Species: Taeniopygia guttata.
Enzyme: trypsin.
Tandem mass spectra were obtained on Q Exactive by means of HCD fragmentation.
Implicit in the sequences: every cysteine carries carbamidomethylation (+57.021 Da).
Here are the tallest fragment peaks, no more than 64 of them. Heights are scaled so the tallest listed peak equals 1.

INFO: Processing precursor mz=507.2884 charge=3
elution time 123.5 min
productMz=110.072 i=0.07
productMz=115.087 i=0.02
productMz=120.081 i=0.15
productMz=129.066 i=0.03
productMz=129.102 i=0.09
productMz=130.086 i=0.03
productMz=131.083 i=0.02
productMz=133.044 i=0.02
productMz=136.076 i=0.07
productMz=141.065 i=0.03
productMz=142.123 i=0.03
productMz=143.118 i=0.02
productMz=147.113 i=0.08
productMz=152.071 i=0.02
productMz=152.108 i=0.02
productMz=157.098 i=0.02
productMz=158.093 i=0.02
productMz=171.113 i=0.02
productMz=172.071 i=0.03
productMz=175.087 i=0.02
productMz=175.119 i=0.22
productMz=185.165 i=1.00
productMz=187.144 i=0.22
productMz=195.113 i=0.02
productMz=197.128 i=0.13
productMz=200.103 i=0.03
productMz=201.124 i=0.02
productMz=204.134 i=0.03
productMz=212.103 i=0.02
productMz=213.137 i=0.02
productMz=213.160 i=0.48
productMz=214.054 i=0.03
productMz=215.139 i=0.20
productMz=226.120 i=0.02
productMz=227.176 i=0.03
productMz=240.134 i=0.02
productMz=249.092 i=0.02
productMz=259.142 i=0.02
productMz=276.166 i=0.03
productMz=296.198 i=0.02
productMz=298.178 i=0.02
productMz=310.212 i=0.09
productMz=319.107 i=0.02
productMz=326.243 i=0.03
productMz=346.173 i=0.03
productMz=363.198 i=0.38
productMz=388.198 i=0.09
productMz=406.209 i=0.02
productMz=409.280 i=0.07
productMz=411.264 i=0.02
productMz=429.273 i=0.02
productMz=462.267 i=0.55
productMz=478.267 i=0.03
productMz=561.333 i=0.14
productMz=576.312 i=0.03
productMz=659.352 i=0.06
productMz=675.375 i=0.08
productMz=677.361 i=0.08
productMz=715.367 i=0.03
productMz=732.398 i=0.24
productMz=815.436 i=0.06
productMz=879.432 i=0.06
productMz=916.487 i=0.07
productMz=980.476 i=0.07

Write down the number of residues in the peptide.
14 amino acid residues.

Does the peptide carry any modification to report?
Yes, modified as follows: oxidation on M7.

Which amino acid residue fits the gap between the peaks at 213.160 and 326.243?
Gap: 113.083 | Match: leucine or isoleucine (L/I) | Residue mass: 113.084

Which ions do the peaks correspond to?
158.093 -> y1-NH3, 172.071 -> internal GN, 175.119 -> y1, 185.165 -> a2, 187.144 -> internal LT-CO, 197.128 -> internal LT-H2O, 213.160 -> b2, 215.139 -> internal LT, 249.092 -> internal TM[Oxidation], 259.142 -> y2-NH3, 276.166 -> y2, 319.107 -> internal M[Oxidation]GN, 326.243 -> b3, 346.173 -> y3-NH3, 363.198 -> y3, 409.280 -> b4-H2O, 429.273 -> internal LTLT, 462.267 -> y4, 561.333 -> y5, 675.375 -> y6, 715.367 -> y7-NH3, 732.398 -> y7, 815.436 -> y8-CH4SO, 879.432 -> y8, 916.487 -> y9-CH4SO, 980.476 -> y9

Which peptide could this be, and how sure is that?
  LVLTLTM[Oxidation]GNVVSTR (confidence 99%)

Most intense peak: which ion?
m/z 185.165 is due to a2, that is, the first 2 residues (LV), charge 1+, minus CO.